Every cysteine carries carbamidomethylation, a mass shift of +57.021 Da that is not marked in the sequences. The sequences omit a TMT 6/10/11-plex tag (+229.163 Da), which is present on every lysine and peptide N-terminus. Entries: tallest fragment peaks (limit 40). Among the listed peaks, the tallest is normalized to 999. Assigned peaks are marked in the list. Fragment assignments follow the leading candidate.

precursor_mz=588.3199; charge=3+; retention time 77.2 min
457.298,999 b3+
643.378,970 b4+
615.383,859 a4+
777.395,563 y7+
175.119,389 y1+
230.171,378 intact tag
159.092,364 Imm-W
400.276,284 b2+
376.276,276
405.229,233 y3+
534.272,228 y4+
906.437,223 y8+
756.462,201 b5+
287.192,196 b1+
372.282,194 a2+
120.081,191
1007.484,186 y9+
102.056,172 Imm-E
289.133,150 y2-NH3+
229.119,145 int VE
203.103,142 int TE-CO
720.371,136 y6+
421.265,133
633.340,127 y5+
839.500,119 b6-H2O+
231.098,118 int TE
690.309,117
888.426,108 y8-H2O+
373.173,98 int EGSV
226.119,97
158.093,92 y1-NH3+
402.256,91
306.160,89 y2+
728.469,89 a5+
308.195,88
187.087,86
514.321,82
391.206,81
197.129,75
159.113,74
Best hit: GIGWLTEGSVEVMR, 99%
PTMs: only the fixed ones
Precursor error: +5.2 ppm
Bond coverage: 13 of 13
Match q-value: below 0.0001
Species: Mus musculus
Observed mass: 1761.938 Da
Stretches of unproven order: none

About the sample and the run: This one is from Mus musculus. Experimental condition: material: skeletal muscle. Digestion: trypsin. Which instrument? Q Exactive HF.